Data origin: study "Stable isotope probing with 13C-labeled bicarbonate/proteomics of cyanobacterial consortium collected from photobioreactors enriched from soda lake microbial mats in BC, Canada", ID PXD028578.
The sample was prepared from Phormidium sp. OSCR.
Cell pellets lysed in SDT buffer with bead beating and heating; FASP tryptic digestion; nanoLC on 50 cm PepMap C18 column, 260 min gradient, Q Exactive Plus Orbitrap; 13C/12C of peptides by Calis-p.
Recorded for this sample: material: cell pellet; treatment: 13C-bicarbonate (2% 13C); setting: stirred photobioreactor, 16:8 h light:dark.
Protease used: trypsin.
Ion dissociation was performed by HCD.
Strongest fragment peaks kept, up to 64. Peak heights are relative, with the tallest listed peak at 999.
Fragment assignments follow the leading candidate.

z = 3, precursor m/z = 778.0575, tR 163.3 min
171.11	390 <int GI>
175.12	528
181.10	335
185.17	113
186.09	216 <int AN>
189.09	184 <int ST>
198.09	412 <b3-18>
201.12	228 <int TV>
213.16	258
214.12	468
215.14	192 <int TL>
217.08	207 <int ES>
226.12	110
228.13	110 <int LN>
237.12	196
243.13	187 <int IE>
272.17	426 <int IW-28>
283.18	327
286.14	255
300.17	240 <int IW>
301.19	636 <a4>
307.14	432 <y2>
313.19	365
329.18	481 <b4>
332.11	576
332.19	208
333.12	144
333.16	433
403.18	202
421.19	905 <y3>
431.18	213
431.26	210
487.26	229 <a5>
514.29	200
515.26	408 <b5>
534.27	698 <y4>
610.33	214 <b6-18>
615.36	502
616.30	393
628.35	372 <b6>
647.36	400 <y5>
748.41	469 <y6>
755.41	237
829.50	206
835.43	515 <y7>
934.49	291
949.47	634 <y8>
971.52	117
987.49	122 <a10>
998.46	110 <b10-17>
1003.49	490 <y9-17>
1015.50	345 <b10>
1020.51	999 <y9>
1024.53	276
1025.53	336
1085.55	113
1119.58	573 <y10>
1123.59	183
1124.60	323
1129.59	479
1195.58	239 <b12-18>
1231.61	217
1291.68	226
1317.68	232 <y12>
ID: GTGIWIESGNPTVANSTLLNC(cam)K
Match confidence: firm, 99%
PTMs: carbamidomethylation on C21
Calculated monoisotopic mass: 2331.1529 Da
Precursor mass error: -1.0 ppm
Explained intensity: 58%
Measured neutral mass: 2331.151 Da
Order not fixed by the main ion series: G1-I4, E7-N10, P11-T12, C21-K22